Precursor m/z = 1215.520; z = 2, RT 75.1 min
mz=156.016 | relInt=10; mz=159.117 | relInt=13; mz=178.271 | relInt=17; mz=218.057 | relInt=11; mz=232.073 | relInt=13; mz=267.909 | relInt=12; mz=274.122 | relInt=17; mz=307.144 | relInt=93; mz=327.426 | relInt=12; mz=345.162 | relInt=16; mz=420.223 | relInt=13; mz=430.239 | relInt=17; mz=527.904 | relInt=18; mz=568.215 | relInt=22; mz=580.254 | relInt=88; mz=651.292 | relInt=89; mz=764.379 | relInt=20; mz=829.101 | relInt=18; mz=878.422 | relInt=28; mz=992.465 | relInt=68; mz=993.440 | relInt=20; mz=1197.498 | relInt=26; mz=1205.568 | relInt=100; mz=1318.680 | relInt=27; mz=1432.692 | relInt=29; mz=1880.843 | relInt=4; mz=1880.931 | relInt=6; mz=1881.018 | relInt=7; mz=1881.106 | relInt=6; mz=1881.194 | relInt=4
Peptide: EGIC(+57.02)GSC(+57.02)SM(+15.99)NIGGVNNLAC(+57.02)IC(+57.02)K
Confidence: highly likely
Peak assignments:
mz=156.016 | relInt=10 | assignment=n/a; mz=159.117 | relInt=13 | assignment=n/a; mz=178.271 | relInt=17 | assignment=n/a; mz=218.057 | relInt=11 | assignment=int. C(+57.02)G; mz=232.073 | relInt=13 | assignment=int. AC(+57.02); mz=267.909 | relInt=12 | assignment=n/a; mz=274.122 | relInt=17 | assignment=int. IC(+57.02); mz=307.144 | relInt=93 | assignment=y2; mz=327.426 | relInt=12 | assignment=n/a; mz=345.162 | relInt=16 | assignment=n/a; mz=420.223 | relInt=13 | assignment=y3; mz=430.239 | relInt=17 | assignment=n/a; mz=527.904 | relInt=18 | assignment=n/a; mz=568.215 | relInt=22 | assignment=n/a; mz=580.254 | relInt=88 | assignment=y4; mz=651.292 | relInt=89 | assignment=y5; mz=764.379 | relInt=20 | assignment=y6; mz=829.101 | relInt=18 | assignment=n/a; mz=878.422 | relInt=28 | assignment=y7; mz=992.465 | relInt=68 | assignment=y8; mz=993.440 | relInt=20 | assignment=n/a; mz=1197.498 | relInt=26 | assignment=n/a; mz=1205.568 | relInt=100 | assignment=y11; mz=1318.680 | relInt=27 | assignment=y12; mz=1432.692 | relInt=29 | assignment=y13; mz=1880.843 | relInt=4 | assignment=n/a; mz=1880.931 | relInt=6 | assignment=n/a; mz=1881.018 | relInt=7 | assignment=n/a; mz=1881.106 | relInt=6 | assignment=n/a; mz=1881.194 | relInt=4 | assignment=n/a

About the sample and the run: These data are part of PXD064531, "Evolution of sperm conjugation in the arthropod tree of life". Recorded for this sample: organism: Cuerna striata; material: spermatostyles (pooled from several males); extract: SDS-PAGE gel slice, in-gel tryptic digest; fraction: gel slice 4. enzyme=trypsin. Spectra from Orbitrap Fusion Lumos.